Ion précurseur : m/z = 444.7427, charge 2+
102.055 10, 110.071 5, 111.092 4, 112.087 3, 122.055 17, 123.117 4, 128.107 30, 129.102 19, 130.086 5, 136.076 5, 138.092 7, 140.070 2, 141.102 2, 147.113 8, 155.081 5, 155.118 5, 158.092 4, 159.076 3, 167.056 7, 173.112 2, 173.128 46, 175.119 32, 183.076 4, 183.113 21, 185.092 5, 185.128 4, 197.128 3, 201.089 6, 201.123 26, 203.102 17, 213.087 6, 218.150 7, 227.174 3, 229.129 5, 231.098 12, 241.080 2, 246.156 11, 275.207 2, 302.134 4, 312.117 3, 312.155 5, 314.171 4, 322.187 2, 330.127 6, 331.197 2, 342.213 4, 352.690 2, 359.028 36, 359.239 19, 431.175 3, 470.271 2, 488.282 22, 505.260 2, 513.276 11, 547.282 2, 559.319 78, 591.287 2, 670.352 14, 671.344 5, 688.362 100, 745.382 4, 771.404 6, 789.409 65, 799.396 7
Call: VTEAELAR
Est. probability: 0.99
Modified residues: none | Formula: C37H65N11O14 | Calculated monoisotopic mass: 887.4712 Da | Precursor error: -0.4 ppm
What each peak is: 102.06 immonium E, 112.09 immonium R-NH3, 158.09 y1-NH3, 173.13 a2, 175.12 y1, 183.11 b2-H2O, 185.13 LA internal, 201.12 b2, 203.10 TE-CO internal, 213.09 TE-H2O internal, 229.13 y2-NH3, 231.10 TE internal, 246.16 y2, 302.13 TEA internal, 312.12 EAE-H2O internal, 312.16 b3-H2O, 314.17 AEL internal, 330.13 EAE internal, 342.21 y3-NH3, 359.24 y3, 431.18 TEAE internal, 470.27 y4-H2O, 488.28 y4, 559.32 y5, 670.35 y6-H2O, 688.36 y6, 771.40 y7-H2O, 789.41 y7

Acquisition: Proteolysis was carried out with trypsin. Instrument = Q Exactive.